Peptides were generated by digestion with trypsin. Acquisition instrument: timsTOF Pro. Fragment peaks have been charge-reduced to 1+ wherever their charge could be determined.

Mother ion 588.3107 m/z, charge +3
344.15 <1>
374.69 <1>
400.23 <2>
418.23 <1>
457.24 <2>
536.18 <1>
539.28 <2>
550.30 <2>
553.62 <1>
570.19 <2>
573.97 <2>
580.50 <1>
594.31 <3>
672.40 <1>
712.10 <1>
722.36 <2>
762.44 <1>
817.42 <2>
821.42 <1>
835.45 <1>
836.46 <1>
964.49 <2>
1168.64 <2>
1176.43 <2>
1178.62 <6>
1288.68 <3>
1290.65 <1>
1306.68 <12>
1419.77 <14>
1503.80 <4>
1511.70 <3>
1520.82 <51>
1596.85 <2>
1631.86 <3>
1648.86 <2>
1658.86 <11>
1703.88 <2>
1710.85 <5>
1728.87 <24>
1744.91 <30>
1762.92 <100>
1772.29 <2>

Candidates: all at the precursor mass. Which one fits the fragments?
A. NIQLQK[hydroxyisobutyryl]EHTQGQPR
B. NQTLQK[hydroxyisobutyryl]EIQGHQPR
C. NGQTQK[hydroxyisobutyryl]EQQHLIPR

Choice B, NQTLQK[hydroxyisobutyryl]EIQGHQPR. Ion types: b and y; matched: 5 for A, 13 for B and 1 for C.

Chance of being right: 0.90
Fragment ions: [(344.15, "b3"), (400.23, "y3"), (418.23, "y7++"), (457.24, "b4"), (550.30, "y13+++"), (594.31, "y5"), (722.36, "y6"), (835.45, "y7"), (964.49, "y8"), (1178.62, "y9"), (1288.68, "y10-H2O"), (1306.68, "y10"), (1419.77, "y11"), (1503.80, "y12-NH3"), (1520.82, "y12"), (1631.86, "y13-NH3"), (1648.86, "y13"), (1762.92, "precursor")]